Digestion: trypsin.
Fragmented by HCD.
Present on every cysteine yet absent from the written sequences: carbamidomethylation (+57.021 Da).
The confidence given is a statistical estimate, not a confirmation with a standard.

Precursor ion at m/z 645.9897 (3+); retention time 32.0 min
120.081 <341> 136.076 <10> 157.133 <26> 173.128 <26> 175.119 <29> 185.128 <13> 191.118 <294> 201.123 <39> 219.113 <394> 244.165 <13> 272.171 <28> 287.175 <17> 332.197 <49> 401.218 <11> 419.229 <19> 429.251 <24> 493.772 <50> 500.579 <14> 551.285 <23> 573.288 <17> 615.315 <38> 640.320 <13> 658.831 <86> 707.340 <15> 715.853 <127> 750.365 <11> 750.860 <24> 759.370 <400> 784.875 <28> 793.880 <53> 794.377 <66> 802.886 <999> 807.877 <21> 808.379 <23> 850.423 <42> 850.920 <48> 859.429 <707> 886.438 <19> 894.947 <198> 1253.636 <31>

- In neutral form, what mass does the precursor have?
  The neutral mass is 1934.947 Da, from (m/z − 1.00728) × 3.

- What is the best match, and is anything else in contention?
  FALSSNSQDEVRENIAR
Match confidence: very high

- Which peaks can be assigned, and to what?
  y1 +R = 175.12 | y7(2+) = 429.25 | y8(2+) +E = 493.77 | y9(2+) +D = 551.29 | y10(2+) +Q = 615.32 | y11(2+) +S = 658.83 | y12(2+) +N = 715.85 | y13(2+) +S = 759.37 | y14(2+) +S = 802.89 | y15(2+) +L = 859.43 | y15(3+) = 573.29 | y16(2+) +A = 894.95 | b2 +FA = 219.11 | b3 +L = 332.20 | b4 +S = 419.23 | b7 +SNS = 707.34 | y13-H2O(2+) = 750.37 | y13-NH3(2+) = 750.86 | y14-H2O(2+) = 793.88 | y14-NH3(2+) = 794.38 | y15-H2O(2+) = 850.42 | y15-NH3(2+) = 850.92 | y16-NH3(2+) = 886.44 | b4-H2O = 401.22 | a2 = 191.12 | precursor-NH3(3+) = 640.32 | internal AL-CO = 157.13 | internal LS-CO = 173.13 | internal AL = 185.13 | internal LS = 201.12 | imm F = 120.08